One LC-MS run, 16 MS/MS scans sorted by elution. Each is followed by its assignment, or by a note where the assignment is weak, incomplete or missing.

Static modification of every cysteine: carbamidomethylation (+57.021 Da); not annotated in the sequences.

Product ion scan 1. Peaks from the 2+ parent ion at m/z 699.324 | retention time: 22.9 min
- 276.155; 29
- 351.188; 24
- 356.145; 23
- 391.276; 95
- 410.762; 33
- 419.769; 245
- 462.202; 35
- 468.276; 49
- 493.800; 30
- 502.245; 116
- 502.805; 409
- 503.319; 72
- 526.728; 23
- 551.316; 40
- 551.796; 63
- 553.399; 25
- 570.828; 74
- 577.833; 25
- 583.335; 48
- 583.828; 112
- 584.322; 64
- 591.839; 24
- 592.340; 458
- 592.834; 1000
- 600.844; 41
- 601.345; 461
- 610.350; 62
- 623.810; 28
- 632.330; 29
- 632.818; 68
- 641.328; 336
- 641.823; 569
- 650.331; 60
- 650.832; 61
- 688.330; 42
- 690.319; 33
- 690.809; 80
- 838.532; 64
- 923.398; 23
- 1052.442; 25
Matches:
* QS(ph)PS(ph)PSTR(+6)PIR(+6) [0.65]
Annotation:
391.276,y(3)
553.399,y(4)
838.532,y(7)
419.769,y(7)++
551.796,y(9)++
410.762,y(7)-H2O++
502.805,y(9)-H3PO4++
650.331,precursor-H3PO4++
690.319,precursor-H2O++
690.809,precursor-NH3++
650.832,precursor-H3PO4++ 13C

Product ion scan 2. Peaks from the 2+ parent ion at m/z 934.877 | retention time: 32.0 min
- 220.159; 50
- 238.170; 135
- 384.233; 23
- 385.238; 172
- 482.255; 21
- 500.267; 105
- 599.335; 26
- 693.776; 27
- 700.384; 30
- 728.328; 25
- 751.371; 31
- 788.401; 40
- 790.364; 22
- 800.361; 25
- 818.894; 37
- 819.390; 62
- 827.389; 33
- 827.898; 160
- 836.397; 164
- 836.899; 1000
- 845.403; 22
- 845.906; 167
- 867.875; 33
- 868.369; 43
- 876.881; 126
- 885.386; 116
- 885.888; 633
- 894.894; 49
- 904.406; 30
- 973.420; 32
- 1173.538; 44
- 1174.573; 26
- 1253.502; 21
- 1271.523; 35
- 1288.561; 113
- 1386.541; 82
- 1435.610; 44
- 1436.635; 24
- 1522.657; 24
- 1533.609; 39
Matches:
* GNGSGGS(ph)R(+6)ENS(ph)TVDFSK(+4) [0.80]
* GNGS(ph)GGSR(+6)ENS(ph)TVDFSK(+4) [0.15]
Localization is not certain.
Annotation for the leading candidate:
238.170,y(2)
385.238,y(3)
500.267,y(4)
599.335,y(5)
700.384,y(6)
220.159,y(2)-H2O
482.255,y(4)-H2O
728.328,y(13)-H3PO4++
800.361,y(15)-H3PO4++
904.406,b(10)-H3PO4
1271.523,b(13)-H3PO4
1386.541,b(14)-H3PO4
693.776,b(14)-H3PO4++
1533.609,b(15)-H3PO4
885.888,precursor-H3PO4++

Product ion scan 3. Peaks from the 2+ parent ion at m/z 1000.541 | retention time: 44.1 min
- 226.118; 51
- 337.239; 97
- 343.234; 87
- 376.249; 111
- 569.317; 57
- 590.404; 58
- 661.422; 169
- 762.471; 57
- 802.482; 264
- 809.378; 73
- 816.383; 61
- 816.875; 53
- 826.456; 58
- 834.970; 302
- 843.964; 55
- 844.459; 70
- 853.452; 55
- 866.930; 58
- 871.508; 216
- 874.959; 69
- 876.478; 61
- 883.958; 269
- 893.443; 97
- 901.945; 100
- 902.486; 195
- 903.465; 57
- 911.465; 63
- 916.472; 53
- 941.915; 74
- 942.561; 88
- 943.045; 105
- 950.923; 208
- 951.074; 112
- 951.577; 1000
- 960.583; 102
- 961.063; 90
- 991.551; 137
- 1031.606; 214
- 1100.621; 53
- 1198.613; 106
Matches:
* TK(+4)PPR(+6)PDS(ph)PATTPNISVK(+4) [0.90]
Backbone bonds with an ion: 7 of 17 | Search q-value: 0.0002 | Order not shown by the fragments: T1-K2, P3-R5, P6-D7, P9-T11, P13-I15, S16-K18
Annotation:
337.239,y(3)
661.422,y(6)
762.471,y(7)
1031.606,y(10)
1198.613,y(11)
883.958,y(16)++
590.404,b(5)
802.482,b(7)
1100.621,y(11)-H3PO4
834.970,y(16)-H3PO4++
874.959,y(16)-H2O++
871.508,b(8)-H3PO4
866.930,b(16)-H2O++
876.478,b(17)-H3PO4++
916.472,b(17)-H2O++
991.551,precursor-H2O++
569.317,internal PPR(+6)PD

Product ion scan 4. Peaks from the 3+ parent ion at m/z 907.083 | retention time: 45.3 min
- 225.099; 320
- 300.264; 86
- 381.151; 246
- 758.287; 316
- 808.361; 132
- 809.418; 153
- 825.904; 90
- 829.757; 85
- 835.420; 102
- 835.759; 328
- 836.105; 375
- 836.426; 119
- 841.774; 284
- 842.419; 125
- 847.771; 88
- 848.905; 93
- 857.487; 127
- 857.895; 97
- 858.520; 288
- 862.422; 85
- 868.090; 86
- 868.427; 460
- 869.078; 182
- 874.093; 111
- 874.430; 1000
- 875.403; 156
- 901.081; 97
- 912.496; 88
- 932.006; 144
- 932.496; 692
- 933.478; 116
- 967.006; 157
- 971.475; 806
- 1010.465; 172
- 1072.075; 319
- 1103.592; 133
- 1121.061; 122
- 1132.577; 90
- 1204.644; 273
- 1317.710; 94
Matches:
* HSSS(ph)PLS(ph)PGGPTHLTK(+4)PTTTSSSER(+6) [0.75]
* HSS(ph)SPLS(ph)PGGPTHLTK(+4)PTTTSSSER(+6) [0.10]
Localization is not certain.
Annotation for the leading candidate:
874.430,y(8)
971.475,y(9)
1103.592,y(10)
1204.644,y(11)
932.496,y(18)++
1121.061,y(21)++
225.099,b(2)
967.006,y(19)-H3PO4++
1072.075,y(21)-H3PO4++
381.151,b(4)-H3PO4
758.287,b(7)-H3PO4
825.904,b(16)-H3PO4++
901.081,precursor-H2O+++

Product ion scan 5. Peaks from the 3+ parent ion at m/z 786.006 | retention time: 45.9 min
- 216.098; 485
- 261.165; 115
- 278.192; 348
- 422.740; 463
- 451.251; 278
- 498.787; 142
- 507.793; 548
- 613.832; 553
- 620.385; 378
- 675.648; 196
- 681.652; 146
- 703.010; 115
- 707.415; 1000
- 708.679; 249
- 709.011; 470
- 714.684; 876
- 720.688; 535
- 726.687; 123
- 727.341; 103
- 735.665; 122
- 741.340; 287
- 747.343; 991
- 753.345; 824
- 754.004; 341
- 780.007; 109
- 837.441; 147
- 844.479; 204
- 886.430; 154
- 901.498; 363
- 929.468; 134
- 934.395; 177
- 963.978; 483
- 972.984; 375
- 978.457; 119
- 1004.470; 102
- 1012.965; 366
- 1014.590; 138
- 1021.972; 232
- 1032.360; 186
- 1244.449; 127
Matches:
* TNSS(ph)DSER(+6)S(ph)PDLGHSTQIPR(+6) [0.65]
* TNS(ph)SDSER(+6)S(ph)PDLGHSTQIPR(+6) [0.20]
* TNSS(ph)DS(ph)ER(+6)SPDLGHSTQIPR(+6) [0.10]
Localization is not certain.
Annotation for the leading candidate:
278.192,y(2)
620.385,y(5)
707.415,y(6)
844.479,y(7)
422.740,y(7)++
901.498,y(8)
451.251,y(8)++
507.793,y(9)++
613.832,y(11)++
886.430,y(15)++
216.098,b(2)
261.165,y(2)-NH3
498.787,y(9)-H2O++
837.441,y(15)-H3PO4++
978.457,y(17)-H3PO4++
1021.972,y(18)-H3PO4++
1244.449,b(11)-H3PO4
753.345,precursor-H3PO4+++
780.007,precursor-H2O+++

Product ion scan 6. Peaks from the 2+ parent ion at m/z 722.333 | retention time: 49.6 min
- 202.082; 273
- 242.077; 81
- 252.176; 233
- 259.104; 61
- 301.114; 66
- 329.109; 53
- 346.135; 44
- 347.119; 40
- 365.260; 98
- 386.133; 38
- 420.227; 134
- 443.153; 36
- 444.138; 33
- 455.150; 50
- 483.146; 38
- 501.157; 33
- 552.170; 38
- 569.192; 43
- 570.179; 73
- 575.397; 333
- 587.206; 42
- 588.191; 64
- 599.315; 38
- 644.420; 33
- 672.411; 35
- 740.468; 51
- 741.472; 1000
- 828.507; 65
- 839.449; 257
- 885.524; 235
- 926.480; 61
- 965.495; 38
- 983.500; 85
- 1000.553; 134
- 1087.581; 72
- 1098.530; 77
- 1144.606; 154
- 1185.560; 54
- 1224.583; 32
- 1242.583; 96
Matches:
* NSGSDGSPS(ph)PLLAR(+6) [0.99]
Backbone bonds with an ion: 9 of 13 | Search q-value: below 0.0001 | Order not shown by the fragments: N1-S2, P8-S9, P10-L11, A13-R14
Annotation:
252.176,y(2)
365.260,y(3)
575.397,y(5)
839.449,y(7)
420.227,y(7)++
926.480,y(8)
983.500,y(9)
1098.530,y(10)
1185.560,y(11)
1242.583,y(12)
202.082,b(2)
259.104,b(3)
346.135,b(4)
644.420,y(6)-H3PO4
741.472,y(7)-H3PO4
828.507,y(8)-H3PO4
885.524,y(9)-H3PO4
965.495,y(9)-H2O
1000.553,y(10)-H3PO4
1087.581,y(11)-H3PO4
1144.606,y(12)-H3PO4
242.077,b(3)-NH3
329.109,b(4)-NH3
443.153,b(5)-H2O
444.138,b(5)-NH3
501.157,b(6)-NH3
587.206,b(7)-H2O
588.191,b(7)-NH3
347.119,internal SGSD

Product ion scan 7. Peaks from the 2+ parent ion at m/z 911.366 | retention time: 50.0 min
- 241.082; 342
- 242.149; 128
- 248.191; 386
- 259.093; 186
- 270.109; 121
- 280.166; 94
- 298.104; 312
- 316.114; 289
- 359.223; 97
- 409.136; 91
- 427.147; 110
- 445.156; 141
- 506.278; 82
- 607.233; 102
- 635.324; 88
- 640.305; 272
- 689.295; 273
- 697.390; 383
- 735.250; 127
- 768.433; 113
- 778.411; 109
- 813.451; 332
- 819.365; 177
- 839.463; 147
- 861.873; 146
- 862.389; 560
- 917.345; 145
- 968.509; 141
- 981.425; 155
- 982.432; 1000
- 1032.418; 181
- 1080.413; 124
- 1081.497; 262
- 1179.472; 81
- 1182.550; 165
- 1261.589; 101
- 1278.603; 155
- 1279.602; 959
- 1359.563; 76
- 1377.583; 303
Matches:
* EGEEPTVYS(ph)DEEEPK(+4) [0.95]
Backbone bonds with an ion: 8 of 14 | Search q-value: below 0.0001 | Order not shown by the fragments: E1-E3, P5-T6, S9-D10, P14-K15
Annotation:
248.191,y(2)
506.278,y(4)
635.324,y(5)
917.345,y(7)
1080.413,y(8)
1179.472,y(9)
1377.583,y(11)
689.295,y(11)++
316.114,b(3)
445.156,b(4)
359.223,y(3)-H2O
819.365,y(7)-H3PO4
982.432,y(8)-H3PO4
1081.497,y(9)-H3PO4
1182.550,y(10)-H3PO4
1279.602,y(11)-H3PO4
1359.563,y(11)-H2O
640.305,y(11)-H3PO4++
298.104,b(3)-H2O
427.147,b(4)-H2O
862.389,precursor-H3PO4++
241.082,internal EE-H2O
259.093,internal EE

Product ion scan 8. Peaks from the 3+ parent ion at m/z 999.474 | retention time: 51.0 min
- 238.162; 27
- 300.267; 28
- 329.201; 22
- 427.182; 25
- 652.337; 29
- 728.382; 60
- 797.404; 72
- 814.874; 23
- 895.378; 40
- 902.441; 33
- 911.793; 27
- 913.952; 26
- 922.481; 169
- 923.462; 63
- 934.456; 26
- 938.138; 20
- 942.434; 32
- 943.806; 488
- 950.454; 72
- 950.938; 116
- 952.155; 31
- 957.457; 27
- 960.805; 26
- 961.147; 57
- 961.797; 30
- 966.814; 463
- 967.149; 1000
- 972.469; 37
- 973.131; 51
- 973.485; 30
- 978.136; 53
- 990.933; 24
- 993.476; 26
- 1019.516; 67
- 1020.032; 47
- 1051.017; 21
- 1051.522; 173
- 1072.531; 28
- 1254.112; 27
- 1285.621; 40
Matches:
* S(ph)PR(+6)PQQDPAR(+6)PQEPTM(ox)PPPETPSEGR(+6) [0.60]
Annotation:
238.162,y(2)
652.337,y(6)
1072.531,y(10)
1051.522,y(19)++
1285.621,y(23)++
943.806,y(25)+++
427.182,b(3)
895.378,b(7)
329.201,b(3)-H3PO4
797.404,b(7)-H3PO4
913.952,b(16)-H3PO4++
966.814,precursor-H3PO4+++
993.476,precursor-H2O+++
728.382,internal PR(+6)PQQD
967.149,precursor-H3PO4+++ 13C

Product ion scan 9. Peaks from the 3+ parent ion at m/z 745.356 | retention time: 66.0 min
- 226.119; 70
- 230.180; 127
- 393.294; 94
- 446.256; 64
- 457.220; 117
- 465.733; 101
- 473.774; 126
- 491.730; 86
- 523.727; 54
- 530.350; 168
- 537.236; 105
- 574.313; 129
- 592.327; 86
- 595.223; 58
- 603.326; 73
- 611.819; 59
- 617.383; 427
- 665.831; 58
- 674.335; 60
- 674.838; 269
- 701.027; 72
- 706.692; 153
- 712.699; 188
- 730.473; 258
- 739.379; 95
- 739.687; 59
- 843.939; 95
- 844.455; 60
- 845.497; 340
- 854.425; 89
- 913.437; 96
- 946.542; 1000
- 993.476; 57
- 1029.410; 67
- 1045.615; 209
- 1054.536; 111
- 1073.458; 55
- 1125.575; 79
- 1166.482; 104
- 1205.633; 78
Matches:
* K(+4)PTDGAS(ph)SSNCVTDISHLVR(+6) [0.45]
* K(+4)PTDGASS(ph)SNCVTDISHLVR(+6) [0.35]
* K(+4)PTDGASSS(ph)NCVTDISHLVR(+6) [0.20]
Localization is not certain.
Annotation for the leading candidate:
393.294,y(3)
530.350,y(4)
617.383,y(5)
730.473,y(6)
845.497,y(7)
946.542,y(8)
473.774,y(8)++
1045.615,y(9)
1205.633,y(10)
603.326,y(10)++
230.180,b(2)
446.256,b(4)
574.313,b(6)
1029.410,b(10)
595.223,b(11)++
712.699,precursor-H3PO4+++
739.687,precursor-NH3+++

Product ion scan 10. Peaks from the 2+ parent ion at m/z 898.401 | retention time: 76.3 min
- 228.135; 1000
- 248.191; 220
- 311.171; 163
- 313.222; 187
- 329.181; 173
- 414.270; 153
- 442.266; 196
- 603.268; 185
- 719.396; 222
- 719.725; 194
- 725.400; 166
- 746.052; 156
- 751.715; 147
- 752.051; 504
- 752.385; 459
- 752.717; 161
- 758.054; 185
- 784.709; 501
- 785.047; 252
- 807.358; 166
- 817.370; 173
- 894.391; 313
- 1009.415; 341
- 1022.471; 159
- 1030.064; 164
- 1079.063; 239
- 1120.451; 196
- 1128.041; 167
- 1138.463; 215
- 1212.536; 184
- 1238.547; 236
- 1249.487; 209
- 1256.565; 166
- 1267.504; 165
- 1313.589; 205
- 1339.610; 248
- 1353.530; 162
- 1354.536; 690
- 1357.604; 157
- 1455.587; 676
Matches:
* GGLLTSEEDSGFSTS(ph)PK(+4) [0.85]
* GGLLTSEEDSGFS(ph)TSPK(+4) [0.10]
* GGLLTSEEDSGFST(ph)SPK(+4) [0.05]
Localization is not certain.
Backbone bonds with an ion: 10 of 16 | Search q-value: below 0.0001 | Order not shown by the fragments: G1-L3, G11-F12, S13-S15, P16-K17
Annotation for the leading candidate:
248.191,y(2)
603.268,y(5)
807.358,y(7)
894.391,y(8)
1009.415,y(9)
1138.463,y(10)
1267.504,y(11)
1354.536,y(12)
1455.587,y(13)
228.135,b(3)
442.266,b(5)
1120.451,y(10)-H2O
1249.487,y(11)-H2O
1256.565,y(12)-H3PO4
1357.604,y(13)-H3PO4
414.270,a(5)

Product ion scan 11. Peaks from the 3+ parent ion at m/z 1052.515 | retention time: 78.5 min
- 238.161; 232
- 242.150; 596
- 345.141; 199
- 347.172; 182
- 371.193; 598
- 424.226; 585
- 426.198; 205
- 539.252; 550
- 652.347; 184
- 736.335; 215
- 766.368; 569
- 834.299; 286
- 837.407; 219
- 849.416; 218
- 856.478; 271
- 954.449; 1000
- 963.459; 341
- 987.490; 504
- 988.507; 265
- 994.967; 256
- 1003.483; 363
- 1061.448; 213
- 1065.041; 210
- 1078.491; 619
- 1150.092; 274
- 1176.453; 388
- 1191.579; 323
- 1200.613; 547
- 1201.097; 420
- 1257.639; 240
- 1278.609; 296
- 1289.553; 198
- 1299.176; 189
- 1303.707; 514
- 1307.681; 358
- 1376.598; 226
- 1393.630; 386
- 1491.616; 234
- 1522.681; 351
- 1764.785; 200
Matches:
* ATDGVTLTGINQTGDQS(ph)LPSK(+4)PSSVSSYEK(+4) [0.40]
* ATDGVTLTGINQT(ph)GDQSLPSK(+4)PSSVSSYEK(+4) [0.20]
Localization is not certain.
Annotation for the leading candidate:
987.490,y(9)
1303.707,y(12)
652.347,y(12)++
345.141,b(4)
1065.041,y(20)-H3PO4++
1150.092,y(22)-H3PO4++
1200.613,y(23)-H3PO4++
1307.681,y(25)-H3PO4++
426.198,b(5)-H2O
371.193,internal PSSV

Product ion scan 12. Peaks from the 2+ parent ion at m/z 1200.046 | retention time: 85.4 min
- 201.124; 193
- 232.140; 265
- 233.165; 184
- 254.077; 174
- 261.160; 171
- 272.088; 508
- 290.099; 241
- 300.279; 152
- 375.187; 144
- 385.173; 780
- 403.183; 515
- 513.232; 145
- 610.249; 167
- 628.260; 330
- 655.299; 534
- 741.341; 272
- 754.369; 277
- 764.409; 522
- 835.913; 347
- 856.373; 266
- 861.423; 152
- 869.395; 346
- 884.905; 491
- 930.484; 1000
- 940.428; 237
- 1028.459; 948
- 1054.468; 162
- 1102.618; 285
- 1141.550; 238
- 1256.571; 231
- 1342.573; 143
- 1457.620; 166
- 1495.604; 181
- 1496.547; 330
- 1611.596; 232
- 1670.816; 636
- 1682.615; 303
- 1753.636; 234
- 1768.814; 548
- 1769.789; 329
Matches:
* DSSIIDPGTEQDLPS(ph)PENSSVK(+4) [0.85]
Backbone bonds with an ion: 7 of 21 | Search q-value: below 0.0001 | Order not shown by the fragments: D1-S3, I5-D6, P7-Q11, P14-S15, P16-K22
Annotation:
764.409,y(7)
1028.459,y(9)
1141.550,y(10)
1256.571,y(11)
1768.814,y(16)
884.905,y(16)++
290.099,b(3)
403.183,b(4)
930.484,y(9)-H3PO4
1670.816,y(16)-H3PO4
835.913,y(16)-H3PO4++
272.088,b(3)-H2O
385.173,b(4)-H2O
375.187,a(4)
201.124,internal SI
513.232,internal PGTEQ
628.260,internal PGTEQD

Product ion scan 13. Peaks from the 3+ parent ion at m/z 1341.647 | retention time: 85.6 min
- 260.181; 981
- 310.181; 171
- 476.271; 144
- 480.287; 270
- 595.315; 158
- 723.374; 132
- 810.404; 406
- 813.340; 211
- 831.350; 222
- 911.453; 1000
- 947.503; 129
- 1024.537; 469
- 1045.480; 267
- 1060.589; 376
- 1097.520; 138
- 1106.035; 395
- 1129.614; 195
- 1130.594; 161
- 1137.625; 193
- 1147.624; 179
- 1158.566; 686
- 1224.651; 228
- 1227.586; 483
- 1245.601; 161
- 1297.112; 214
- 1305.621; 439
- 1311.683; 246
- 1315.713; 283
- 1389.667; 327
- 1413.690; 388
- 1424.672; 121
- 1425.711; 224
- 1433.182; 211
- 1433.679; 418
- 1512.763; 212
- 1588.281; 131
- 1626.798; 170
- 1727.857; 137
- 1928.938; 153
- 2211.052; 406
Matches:
* R(+6)PS(ph)FSSTPVISPAPNSTPANSNTNSNSSLITSQDAVER(+6) [0.50]
* R(+6)PSFSST(ph)PVISPAPNSTPANSNTNSNSSLITSQDAVER(+6) [0.20]
* R(+6)PSFS(ph)STPVISPAPNSTPANSNTNSNSSLITSQDAVER(+6) [0.15]
* R(+6)PSFSS(ph)TPVISPAPNSTPANSNTNSNSSLITSQDAVER(+6) [0.10]
Localization is not certain.
Annotation for the leading candidate:
310.181,y(2)
480.287,y(4)
595.315,y(5)
723.374,y(6)
810.404,y(7)
911.453,y(8)
1024.537,y(9)
1137.625,y(10)
1224.651,y(11)
1311.683,y(12)
1512.763,y(14)
1626.798,y(15)
1727.857,y(16)
1928.938,y(18)
2211.052,y(21)
1106.035,y(21)++
1305.621,y(25)++
1389.667,y(27)++
1433.182,y(28)++
260.181,b(2)
1045.480,b(9)
1158.566,b(10)
1245.601,b(11)
1413.690,b(13)
1097.520,y(21)-NH3++
1297.112,y(25)-NH3++
1424.672,y(28)-NH3++
476.271,b(4)-H3PO4
831.350,b(7)-H2O
947.503,b(9)-H3PO4
1060.589,b(10)-H3PO4
1147.624,b(11)-H3PO4
1227.586,b(11)-H2O
1315.713,b(13)-H3PO4
1433.679,y(28)++ 13C

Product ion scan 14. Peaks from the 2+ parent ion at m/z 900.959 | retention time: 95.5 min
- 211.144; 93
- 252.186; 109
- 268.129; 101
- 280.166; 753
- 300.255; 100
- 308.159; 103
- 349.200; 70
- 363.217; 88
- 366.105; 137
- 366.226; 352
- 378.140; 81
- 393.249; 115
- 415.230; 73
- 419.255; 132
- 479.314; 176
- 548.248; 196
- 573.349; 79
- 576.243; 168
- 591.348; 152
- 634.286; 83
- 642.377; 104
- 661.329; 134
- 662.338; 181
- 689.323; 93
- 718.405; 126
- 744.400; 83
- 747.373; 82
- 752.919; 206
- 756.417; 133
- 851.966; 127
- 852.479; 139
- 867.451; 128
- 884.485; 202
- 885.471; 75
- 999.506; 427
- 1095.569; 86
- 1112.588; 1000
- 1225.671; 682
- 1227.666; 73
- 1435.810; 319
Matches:
* TPS(ph)PLILDQNYINTK(+4) [0.90]
* T(ph)PSPLILDQNYINTK(+4) [0.05]
Localization is not certain.
Backbone bonds with an ion: 10 of 14 | Order not shown by the fragments: T1-S3, P4-L5, T14-K15
Annotation for the leading candidate:
252.186,y(2)
366.226,y(3)
479.314,y(4)
642.377,y(5)
756.417,y(6)
884.485,y(7)
999.506,y(8)
1112.588,y(9)
1225.671,y(10)
1435.810,y(12)
718.405,y(12)++
366.105,b(3)
576.243,b(5)
689.323,b(6)
349.200,y(3)-NH3
867.451,y(7)-NH3
1095.569,y(9)-NH3
752.919,y(13)-H3PO4++
268.129,b(3)-H3PO4
591.348,b(6)-H3PO4
548.248,a(5)
661.329,a(6)
851.966,precursor-H3PO4++
211.144,internal PL
378.140,internal S(ph)PL

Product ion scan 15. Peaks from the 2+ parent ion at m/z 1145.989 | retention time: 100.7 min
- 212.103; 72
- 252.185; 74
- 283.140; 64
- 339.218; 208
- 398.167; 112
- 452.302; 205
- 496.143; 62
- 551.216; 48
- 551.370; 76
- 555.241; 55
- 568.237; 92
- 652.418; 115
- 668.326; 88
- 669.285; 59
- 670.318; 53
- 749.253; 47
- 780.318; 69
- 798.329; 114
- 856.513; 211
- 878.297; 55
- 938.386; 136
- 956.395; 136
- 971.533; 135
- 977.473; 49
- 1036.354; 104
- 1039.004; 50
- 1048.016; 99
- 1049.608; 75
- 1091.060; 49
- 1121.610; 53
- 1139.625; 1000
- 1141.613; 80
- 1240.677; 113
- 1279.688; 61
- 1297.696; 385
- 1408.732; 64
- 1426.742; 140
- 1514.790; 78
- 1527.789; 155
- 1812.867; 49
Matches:
* AAS(ph)ADS(ph)TTEGTPADGFTVLSTK(+4) [0.80]
* AAS(ph)ADST(ph)TEGTPADGFTVLSTK(+4) [0.15]
Localization is not certain.
Annotation for the leading candidate:
252.185,y(2)
339.218,y(3)
452.302,y(4)
551.370,y(5)
652.418,y(6)
856.513,y(8)
971.533,y(9)
1139.625,y(11)
1240.677,y(12)
1297.696,y(13)
1426.742,y(14)
1527.789,y(15)
496.143,b(5)
1121.610,y(11)-H2O
1279.688,y(13)-H2O
1408.732,y(14)-H2O
1812.867,y(18)-H3PO4
212.103,b(3)-H3PO4
283.140,b(4)-H3PO4
398.167,b(5)-H3PO4

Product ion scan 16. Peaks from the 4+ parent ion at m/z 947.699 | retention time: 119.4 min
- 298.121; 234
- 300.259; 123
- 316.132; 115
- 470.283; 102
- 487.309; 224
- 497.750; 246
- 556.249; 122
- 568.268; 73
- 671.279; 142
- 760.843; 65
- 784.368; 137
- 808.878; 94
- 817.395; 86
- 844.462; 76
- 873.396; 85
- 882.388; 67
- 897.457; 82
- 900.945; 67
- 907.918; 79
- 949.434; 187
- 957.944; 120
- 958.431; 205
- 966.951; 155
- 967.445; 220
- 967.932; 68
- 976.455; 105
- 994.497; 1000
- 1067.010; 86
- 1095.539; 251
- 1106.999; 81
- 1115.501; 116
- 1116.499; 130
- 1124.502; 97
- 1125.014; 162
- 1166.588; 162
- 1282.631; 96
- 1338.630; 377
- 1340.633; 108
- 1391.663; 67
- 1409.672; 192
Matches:
* QR(+6)LT(ph)PR(+6)PS(ph)PSPMIESTPMSIAGDATPLLDEMDR(+6) [0.55]
* QR(+6)LT(ph)PR(+6)PSPS(ph)PMIESTPMSIAGDATPLLDEMDR(+6) [0.25]
Localization is not certain.
Annotation for the leading candidate:
556.249,y(4)
671.279,y(5)
784.368,y(6)
897.457,y(7)
994.497,y(8)
497.750,y(8)++
1095.539,y(9)
1166.588,y(10)
1338.630,y(12)
1409.672,y(13)
1340.633,y(25)++
844.462,b(6)
760.843,b(12)++
817.395,b(13)++
1391.663,y(13)-H2O
487.309,b(4)-H3PO4
568.268,b(4)-NH3
808.878,b(13)-NH3++
873.396,b(14)-NH3++
966.951,b(16)-H2O++
967.445,b(16)-NH3++
1124.502,b(19)-H2O++
1125.014,b(19)-NH3++
298.121,internal SPM-H2O
316.132,internal SPM

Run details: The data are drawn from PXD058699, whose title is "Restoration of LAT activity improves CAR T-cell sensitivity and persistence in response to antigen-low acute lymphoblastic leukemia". The sample is from Homo sapiens. Conditions of this sample: strain: Jurkat (CD22BBz CAR clone) co-incubated with NALM6; material: cells; time: 15 min co-incubation; extract: phosphopeptides (TiO2 and Fe-NTA enrichment); fraction: high pH fraction 5. The digesting enzyme was trypsin. Instrument = Q Exactive HF-X; fragmentation = HCD.